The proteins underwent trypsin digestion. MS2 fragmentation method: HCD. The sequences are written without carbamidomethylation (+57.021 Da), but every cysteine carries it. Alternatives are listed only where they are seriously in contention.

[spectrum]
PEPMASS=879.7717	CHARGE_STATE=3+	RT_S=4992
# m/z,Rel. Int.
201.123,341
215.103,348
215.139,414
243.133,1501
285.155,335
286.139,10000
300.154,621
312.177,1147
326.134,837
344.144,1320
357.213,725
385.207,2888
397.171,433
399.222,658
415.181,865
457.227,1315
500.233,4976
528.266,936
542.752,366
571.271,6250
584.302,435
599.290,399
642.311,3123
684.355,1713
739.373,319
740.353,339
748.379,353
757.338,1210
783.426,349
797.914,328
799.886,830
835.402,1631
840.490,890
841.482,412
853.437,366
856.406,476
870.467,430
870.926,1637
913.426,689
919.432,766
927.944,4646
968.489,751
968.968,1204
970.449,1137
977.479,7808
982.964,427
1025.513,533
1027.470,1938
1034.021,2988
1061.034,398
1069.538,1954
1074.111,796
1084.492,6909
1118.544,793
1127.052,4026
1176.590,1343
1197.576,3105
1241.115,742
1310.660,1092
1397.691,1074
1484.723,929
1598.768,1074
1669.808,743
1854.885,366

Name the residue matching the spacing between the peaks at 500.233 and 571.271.
The two peaks differ by 71.038; this matches alanine (A), residue mass 71.037.

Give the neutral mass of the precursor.
From (m/z − 1.00728) × 3 we get 2636.293 Da.

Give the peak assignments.
312.18 y2 +HR | 642.31 y5 +GCI | 757.34 y6 +D | 856.41 y7 +V | 913.43 y8 +G | 970.45 y9 +G | 1027.47 y10 +G | 1084.49 y11 +G | 542.75 y11++ | 1197.58 y12 +L | 599.29 y12++ | 1310.66 y13 +L | 1397.69 y14 +S | 1484.72 y15 +S | 1598.77 y16 +N | 799.89 y16++ | 1669.81 y17 +A | 835.40 y17++ | 870.93 y18++ +A | 1854.89 y19 +N | 927.94 y19++ | 977.48 y20++ +V | 1034.02 y21++ +I | 1069.54 y22++ +A | 1127.05 y23++ +D | 1176.59 y24++ +V | 1241.12 y25++ +E | 286.14 b2 +(carb)-LE | 385.21 b3 +V | 500.23 b4 +D | 571.27 b5 +A | 684.36 b6 +I | 783.43 b7 +V | 919.43 y19-NH3++ | 968.97 y20-NH3++ | 1025.51 y21-NH3++ | 1061.03 y22-NH3++ | 1118.54 y23-NH3++ | 357.21 a3 | 201.12 int SL | 215.10 int VD | 285.16 int VNA | 300.15 int DAI | 326.13 int EVD-H2O | 344.14 int EVD | 399.22 int VDAI | 415.18 int EVDA

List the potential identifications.
(carb)-LEVDAIVNAANSSLLGGGGVDGCIHR - 0.99

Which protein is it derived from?
ADP-ribose glycohydrolase MACROD1 (MACROD1, Q9BQ69), residues 164 to 189.

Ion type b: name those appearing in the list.
b2, b3, b4, b5, b6 and b7.

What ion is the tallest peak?
The ion observed at m/z 286.139 is b2. It represents the first 2 residues (LE), charge 1+.